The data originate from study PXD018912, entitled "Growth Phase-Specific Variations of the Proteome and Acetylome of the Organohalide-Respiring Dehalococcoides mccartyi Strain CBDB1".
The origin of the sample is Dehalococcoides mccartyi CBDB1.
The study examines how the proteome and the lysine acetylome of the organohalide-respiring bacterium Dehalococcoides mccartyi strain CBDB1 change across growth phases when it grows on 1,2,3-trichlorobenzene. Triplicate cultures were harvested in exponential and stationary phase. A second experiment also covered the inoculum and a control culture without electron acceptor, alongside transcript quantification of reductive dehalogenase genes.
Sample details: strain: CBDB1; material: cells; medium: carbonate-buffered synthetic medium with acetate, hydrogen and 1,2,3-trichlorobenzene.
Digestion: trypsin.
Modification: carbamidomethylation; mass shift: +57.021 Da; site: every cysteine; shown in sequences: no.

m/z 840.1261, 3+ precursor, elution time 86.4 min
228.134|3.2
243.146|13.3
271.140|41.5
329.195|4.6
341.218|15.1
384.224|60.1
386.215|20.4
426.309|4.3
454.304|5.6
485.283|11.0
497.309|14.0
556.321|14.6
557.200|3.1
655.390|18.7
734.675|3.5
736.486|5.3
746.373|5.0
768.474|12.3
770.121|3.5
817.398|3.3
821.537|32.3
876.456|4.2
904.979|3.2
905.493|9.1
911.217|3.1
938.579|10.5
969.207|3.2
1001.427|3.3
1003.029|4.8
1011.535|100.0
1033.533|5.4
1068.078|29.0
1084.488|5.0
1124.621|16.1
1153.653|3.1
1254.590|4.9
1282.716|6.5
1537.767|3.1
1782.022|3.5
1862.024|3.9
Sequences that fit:
* [+43.0058]-GGIIIPDAAQEKSQEGLIVAVGPGR | 90%
Mods: carbamylation on the N-terminus; Calculated mass: 2517.3551 Da; Precursor mass error: +0.5 ppm; Matched intensity: 75%; Backbone bonds with an ion: 12 of 24; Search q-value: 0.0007; From protein: Co-chaperonin GroES (groES, A0A916KN43); Protein positions: 25-49; Taxon: Dehalococcoides mccartyi; Precursor neutral mass: 2517.356 Da
Peak assignments: 228.134 is int. AVG, 243.146 is y5²⁺, 271.140 is b3, 329.195 is y3, 384.224 is b4, 386.215 is y4, 485.283 is y5, 497.309 is b5, 556.321 is y6, 655.390 is y7, 768.474 is y8, 905.493 is y18²⁺, 938.579 is y10, 1003.029 is y20-NH3²⁺, 1011.535 is y20²⁺, 1068.078 is y21²⁺, 1124.621 is y22²⁺, 1282.716 is y13